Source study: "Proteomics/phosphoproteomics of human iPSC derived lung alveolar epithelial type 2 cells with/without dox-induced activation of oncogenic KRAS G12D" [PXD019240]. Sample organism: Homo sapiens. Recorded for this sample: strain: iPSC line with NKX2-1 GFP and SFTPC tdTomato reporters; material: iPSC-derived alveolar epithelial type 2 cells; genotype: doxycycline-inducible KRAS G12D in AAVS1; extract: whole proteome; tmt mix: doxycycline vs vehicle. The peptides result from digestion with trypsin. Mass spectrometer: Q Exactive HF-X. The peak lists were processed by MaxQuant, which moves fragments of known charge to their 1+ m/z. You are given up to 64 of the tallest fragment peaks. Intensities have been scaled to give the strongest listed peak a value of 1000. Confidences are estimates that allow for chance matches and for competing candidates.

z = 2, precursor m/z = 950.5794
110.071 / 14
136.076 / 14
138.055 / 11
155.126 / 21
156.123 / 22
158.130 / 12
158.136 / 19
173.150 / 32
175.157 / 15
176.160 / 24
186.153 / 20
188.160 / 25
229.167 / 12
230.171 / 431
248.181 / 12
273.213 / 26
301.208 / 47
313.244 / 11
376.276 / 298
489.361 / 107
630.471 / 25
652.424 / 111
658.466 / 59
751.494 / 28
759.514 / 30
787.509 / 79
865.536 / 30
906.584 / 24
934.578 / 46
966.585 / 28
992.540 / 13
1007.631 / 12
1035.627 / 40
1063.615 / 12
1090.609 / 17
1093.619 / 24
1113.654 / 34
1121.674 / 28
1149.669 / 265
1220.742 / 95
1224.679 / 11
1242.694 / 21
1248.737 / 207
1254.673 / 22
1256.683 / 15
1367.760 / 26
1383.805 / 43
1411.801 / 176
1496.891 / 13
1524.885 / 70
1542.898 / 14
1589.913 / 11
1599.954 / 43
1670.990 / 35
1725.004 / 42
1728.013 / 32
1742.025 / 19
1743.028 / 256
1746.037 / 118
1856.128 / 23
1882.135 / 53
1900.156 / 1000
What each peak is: 1900.16 (precursor), 230.17 (intact tag), 376.28 (y1), 1149.67 (b6), 1248.74 (b7), 1411.80 (b8), 652.42 (y3), 489.36 (y2), 1220.74 (a7), 787.51 (b3), 1524.89 (b9), 658.47 (b2), 301.21 (b1), 934.58 (b4), 1599.95 (y9), 1383.81 (a8), 1035.63 (b5), 1113.65 (y7), 865.54 (y5), 759.51 (a3), 966.59 (y6), 751.49 (y4), 1121.67 (a6), 273.21 (a1), 630.47 (a2), 906.58 (a4), 1242.69 (y8), 136.08 (immonium Y), 1496.89 (a9), 1007.63 (a5), 1224.68 (y8-H2O)
Possible peptides: {"[+229.1629]-AK[+229.1629]EFTNVYIK[+229.1629]": "99%"}
Modifications: a TMT 6/10/11-plex tag on the N-terminus, a TMT 6/10/11-plex tag on K2 and a TMT 6/10/11-plex tag on K10
Monoisotopic mass: 1899.1438 Da
Error: +0.2 ppm
Matched intensity: 78%
Measured neutral mass: 1899.144 Da